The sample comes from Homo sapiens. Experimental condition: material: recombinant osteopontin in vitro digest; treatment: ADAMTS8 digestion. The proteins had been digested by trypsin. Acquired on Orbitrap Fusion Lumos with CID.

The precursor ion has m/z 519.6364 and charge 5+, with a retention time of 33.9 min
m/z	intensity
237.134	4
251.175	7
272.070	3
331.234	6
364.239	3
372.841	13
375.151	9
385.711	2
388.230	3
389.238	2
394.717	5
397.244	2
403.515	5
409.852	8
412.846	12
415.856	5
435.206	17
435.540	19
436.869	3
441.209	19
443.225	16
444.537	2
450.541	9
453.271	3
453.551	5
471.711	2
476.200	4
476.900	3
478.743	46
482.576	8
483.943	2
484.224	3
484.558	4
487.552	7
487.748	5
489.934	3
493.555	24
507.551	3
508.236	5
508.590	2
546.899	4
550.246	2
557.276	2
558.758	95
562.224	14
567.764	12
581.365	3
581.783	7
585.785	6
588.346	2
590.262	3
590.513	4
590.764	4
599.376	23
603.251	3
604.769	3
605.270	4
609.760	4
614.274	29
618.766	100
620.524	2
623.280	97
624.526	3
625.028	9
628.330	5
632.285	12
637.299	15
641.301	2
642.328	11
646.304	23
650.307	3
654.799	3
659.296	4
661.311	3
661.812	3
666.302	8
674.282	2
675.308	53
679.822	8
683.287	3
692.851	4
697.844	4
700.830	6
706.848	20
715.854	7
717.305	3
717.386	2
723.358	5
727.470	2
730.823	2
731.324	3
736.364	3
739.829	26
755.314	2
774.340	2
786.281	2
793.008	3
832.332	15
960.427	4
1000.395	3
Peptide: VHKEC[Carbamidomethyl]C[Carbamidomethyl]HGDLLEC[Carbamidomethyl]AD[Dehydrated]DRADLAK (unlikely) or VHKEC[Carbamidomethyl]C[Carbamidomethyl]HGDLLEC[Carbamidomethyl]ADDRAD[Dehydrated]LAK (unlikely) or VHKEC[Carbamidomethyl]C[Carbamidomethyl]HGDLLEC[Carbamidomethyl]ADD[Dehydrated]RADLAK (unlikely) or VHKEC[Carbamidomethyl]C[Carbamidomethyl]HGDLLE[Dehydrated]C[Carbamidomethyl]ADDRADLAK (unlikely)
Protein: Albumin (ALB, P02769)
Measured neutral mass: 2593.146 Da
Peak assignments for the leading candidate: y3 331.234 | y7²⁺ 394.717 | y8²⁺ 443.225 | y9²⁺ 478.743 | y10²⁺ 558.758 | y10³⁺ 372.841 | y11²⁺ 623.280 | y11³⁺ 415.856 | y12²⁺ 679.822 | y12³⁺ 453.551 | y13²⁺ 736.364 | b2 237.134 | b7²⁺ 476.200 | b9²⁺ 562.224 | b9³⁺ 375.151 | b10²⁺ 618.766 | b10³⁺ 412.846 | b11²⁺ 675.308 | b11³⁺ 450.541 | b12²⁺ 739.829 | b12³⁺ 493.555 | b13³⁺ 546.899 | b19³⁺ 755.314 | b20³⁺ 793.008 | y7-H2O²⁺ 385.711 | y10-NH3²⁺ 550.246 | y11-H2O²⁺ 614.274 | b10-H2O²⁺ 609.760 | b11-H2O²⁺ 666.302 | b12-H2O²⁺ 730.823 | b12-H2O²⁺+i 731.324